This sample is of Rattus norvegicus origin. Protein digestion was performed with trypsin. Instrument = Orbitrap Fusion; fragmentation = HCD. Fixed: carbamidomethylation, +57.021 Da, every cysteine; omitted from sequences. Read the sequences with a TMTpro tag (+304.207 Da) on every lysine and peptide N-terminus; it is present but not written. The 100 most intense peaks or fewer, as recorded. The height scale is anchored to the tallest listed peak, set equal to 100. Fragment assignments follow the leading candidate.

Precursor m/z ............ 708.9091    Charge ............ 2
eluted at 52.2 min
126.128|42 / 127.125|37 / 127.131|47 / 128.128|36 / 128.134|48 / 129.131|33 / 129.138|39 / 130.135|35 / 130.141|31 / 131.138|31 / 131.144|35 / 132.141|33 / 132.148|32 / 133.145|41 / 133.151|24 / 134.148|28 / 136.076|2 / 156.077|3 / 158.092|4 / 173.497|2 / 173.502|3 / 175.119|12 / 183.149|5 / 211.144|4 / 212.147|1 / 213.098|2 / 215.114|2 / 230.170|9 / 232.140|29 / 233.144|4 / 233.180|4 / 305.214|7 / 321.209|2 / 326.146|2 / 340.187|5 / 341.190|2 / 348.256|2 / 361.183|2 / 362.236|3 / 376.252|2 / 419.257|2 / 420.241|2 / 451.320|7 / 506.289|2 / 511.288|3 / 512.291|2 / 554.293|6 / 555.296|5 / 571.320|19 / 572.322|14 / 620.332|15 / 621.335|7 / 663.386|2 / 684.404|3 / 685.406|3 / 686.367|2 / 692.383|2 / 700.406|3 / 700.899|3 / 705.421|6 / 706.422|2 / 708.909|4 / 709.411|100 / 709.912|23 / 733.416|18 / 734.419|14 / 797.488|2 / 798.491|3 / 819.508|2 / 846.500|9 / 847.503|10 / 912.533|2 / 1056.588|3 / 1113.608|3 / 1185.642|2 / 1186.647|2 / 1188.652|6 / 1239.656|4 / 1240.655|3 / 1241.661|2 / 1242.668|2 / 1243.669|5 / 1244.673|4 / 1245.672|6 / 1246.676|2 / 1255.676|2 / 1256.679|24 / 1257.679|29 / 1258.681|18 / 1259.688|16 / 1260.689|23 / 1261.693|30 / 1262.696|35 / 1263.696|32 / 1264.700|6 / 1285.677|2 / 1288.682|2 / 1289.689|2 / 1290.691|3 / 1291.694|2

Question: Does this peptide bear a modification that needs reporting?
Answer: Nope.

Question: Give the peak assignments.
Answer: 175.119 (y1 +R), 232.140 (y2 +G), 361.183 (y3 +E), 571.320 (y5 +PL), 684.404 (y6 +I), 797.488 (y7 +L), 362.236 (b1 +G), 419.257 (b2 +G), 506.289 (b3 +S), 620.332 (b4 +N), 733.416 (b5 +L), 846.500 (b6 +I), 158.092 (y1-NH3), 215.114 (y2-NH3), 554.293 (y5-NH3), 705.421 (a5), 708.909 (precursor++), 340.187 (internal PLE), 305.214 (tag ion), 126.128 (reporter), 127.125 (reporter), 127.131 (reporter), 128.128 (reporter), 128.134 (reporter), 129.131 (reporter), 129.138 (reporter), 130.135 (reporter), 130.141 (reporter), 131.138 (reporter), 131.144 (reporter), 132.141 (reporter), 132.148 (reporter), 133.145 (reporter), 133.151 (reporter), 134.148 (reporter), 233.144 (y2 13C), 341.190 (internal PLE 13C), 572.322 (y5 13C), 621.335 (b4 13C), 706.422 (a5 13C), 734.419 (b5 13C)

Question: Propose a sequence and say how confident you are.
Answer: GGSNLIPLEGR, secure, 99%

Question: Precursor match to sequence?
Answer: The theoretical m/z is 708.9101, which gives an error of -1.5 ppm.

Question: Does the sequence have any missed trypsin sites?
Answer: None were missed.

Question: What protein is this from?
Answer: Exocyst complex component 7 (Exoc7, A0A8I5ZMD7), residues 354 to 364.

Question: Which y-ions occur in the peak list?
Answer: y1, y2, y3, y5, y6 and y7.